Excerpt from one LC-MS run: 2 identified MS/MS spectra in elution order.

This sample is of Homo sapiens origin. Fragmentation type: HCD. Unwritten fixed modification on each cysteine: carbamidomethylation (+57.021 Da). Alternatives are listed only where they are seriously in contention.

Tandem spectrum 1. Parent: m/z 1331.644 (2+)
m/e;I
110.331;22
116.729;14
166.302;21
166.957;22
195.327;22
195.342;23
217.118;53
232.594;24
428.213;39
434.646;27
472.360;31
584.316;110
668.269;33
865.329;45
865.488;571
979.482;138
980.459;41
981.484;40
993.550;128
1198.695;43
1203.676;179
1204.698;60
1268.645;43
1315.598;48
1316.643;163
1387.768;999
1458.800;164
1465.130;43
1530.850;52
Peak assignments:
217.118,y2+ +PT
428.213,y4+ +PN
584.316,y5+ +R
865.488,y8+ +PAL
993.550,y9+ +Q
1203.676,y11+ +PL
1387.768,y13+ +PS
1458.800,y14+ +A
Potential peptides: {"LLEDSDSEDEAAPSPLQPALRPNPT": "very likely"}
Chemical formula: C113H180N30O44
Theoretical neutral mass: 2661.2770 Da
From protein: Splicing factor YJU2 (YJU2, Q9BW85)
Protein positions: 207-231

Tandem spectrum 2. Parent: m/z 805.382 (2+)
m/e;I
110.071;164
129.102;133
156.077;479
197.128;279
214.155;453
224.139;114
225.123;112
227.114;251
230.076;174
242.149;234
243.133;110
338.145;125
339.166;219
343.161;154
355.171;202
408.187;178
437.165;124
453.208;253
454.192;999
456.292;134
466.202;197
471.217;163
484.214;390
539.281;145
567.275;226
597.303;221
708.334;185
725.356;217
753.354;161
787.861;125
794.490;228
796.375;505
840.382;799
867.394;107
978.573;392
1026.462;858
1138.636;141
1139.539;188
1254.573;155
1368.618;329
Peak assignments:
156.077,y1+ +H
227.114,y2+ +A
355.171,y3+ +Q
484.214,y4+ +E
597.303,y5+ +I
725.356,y6+ +Q
840.382,y7+ +D
1026.462,y8+ +W
1139.539,y9+ +L
1254.573,y10+ +D
1368.618,y11+ +N
242.149,b2+ +QL
471.217,b4+ +ND
338.145,y3-NH3+
466.202,y4-H2O+
708.334,y6-NH3+
224.139,b2-H2O+
225.123,b2-NH3+
339.166,b3-NH3+
453.208,b4-H2O+
454.192,b4-NH3+
567.275,b5-NH3+
753.354,b6-NH3+
867.394,b7-H2O+
214.155,a2+
796.375,precursor-H2O++
230.076,ND internal
243.133,IE internal
343.161,LND internal
110.071,immonium H
Potential peptides: {"QLNDLWDQIEQAH": "near certain"}
Chemical formula: C70H104N20O24
Theoretical neutral mass: 1608.7532 Da
From protein: Cell division cycle 5-like protein (CDC5L, Q99459)
Protein positions: 734-746